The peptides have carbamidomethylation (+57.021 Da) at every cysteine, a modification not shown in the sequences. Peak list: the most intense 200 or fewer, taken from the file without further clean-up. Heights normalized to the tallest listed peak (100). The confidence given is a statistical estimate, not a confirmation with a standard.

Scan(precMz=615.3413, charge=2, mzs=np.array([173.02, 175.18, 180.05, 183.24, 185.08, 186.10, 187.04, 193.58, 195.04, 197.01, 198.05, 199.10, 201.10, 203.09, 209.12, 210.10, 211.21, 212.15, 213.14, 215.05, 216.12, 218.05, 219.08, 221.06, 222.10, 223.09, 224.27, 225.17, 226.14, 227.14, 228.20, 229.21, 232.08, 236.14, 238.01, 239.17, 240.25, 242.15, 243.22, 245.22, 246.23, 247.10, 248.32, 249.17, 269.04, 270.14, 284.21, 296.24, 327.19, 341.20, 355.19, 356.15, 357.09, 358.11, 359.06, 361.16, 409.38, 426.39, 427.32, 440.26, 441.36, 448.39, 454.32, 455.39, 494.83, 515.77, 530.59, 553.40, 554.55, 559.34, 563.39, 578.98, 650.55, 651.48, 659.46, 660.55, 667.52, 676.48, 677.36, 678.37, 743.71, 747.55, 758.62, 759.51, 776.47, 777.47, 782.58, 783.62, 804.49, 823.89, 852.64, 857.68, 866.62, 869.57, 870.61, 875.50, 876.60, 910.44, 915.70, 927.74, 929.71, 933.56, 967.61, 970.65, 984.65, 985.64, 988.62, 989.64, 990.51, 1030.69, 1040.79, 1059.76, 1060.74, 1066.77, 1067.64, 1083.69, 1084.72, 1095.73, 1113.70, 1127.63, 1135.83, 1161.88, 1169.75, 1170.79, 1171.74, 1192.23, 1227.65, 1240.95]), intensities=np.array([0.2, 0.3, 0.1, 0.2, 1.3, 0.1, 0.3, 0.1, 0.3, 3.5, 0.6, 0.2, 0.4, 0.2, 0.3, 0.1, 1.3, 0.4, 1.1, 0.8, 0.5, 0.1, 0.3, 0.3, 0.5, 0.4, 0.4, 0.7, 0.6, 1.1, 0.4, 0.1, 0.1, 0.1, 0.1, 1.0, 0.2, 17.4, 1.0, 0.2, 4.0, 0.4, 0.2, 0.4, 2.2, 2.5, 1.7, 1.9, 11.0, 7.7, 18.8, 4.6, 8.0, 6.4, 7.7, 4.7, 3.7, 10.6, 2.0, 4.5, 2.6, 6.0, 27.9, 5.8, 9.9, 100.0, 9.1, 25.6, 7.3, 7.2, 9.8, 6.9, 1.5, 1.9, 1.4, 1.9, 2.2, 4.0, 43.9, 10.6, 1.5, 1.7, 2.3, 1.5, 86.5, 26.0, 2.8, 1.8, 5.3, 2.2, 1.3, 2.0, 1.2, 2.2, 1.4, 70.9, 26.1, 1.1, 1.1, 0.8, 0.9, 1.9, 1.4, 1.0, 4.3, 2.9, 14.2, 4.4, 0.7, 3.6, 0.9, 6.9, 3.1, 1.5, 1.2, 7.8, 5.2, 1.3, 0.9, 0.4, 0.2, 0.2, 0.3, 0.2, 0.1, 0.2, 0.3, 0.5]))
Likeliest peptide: GLAIVVNDSDVK
Match confidence: high
Elemental formula: C53H92N14O19; Calculated mass: 1228.6663 Da; Mass error: +1.4 ppm; Share of listed intensity explained: 68%; Cleavages seen: 10 of 11; Order not fixed by the main ion series: G1-L2
Assigned peaks: b3 (242.15); y2 (246.23); a4 (327.19); b4 (355.19); b4+i (356.15); y3 (361.16); a5 (426.39); y4 (448.39); b5 (454.32); b5+i (455.39); y9^2 (494.83); y10^2 (530.59); b6 (553.40); b6+i (554.55); y5 (563.39); b7 (667.52); y6 (677.36); y6+i (678.37); y7 (776.47); y7+i (777.47); b8 (782.58); b8+i (783.62); b9 (869.57); b9+i (870.61); y8 (875.50); y8+i (876.60); b10 (984.65); b10+i (985.64); y9 (988.62); y9+i (989.64); y10 (1059.76); y10+i (1060.74); b11 (1083.69); b11+i (1084.72)

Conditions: Organism of origin: Populus tremula x Populus alba. The study asks whether poplar LYM2 paralogs and PcLYM2-2 splice variants are made as proteins and bind chitin. Leaf protein extracts of soil-grown grey poplar were enriched on chitin magnetic beads, and the pull-downs were separated by SDS-PAGE, digested in-gel and analysed by LC-MS/MS; there is no control group. Conditions of this sample: strain: INRA 717-1B4; material: leaf; extract: chitin bead affinity pull-down, SDS-PAGE gel slice in-gel tryptic digest. The peptides come from proteins digested with trypsin. The instrument was LTQ Orbitrap Velos. The fragment scans are low resolution (about ±0.5 m/z).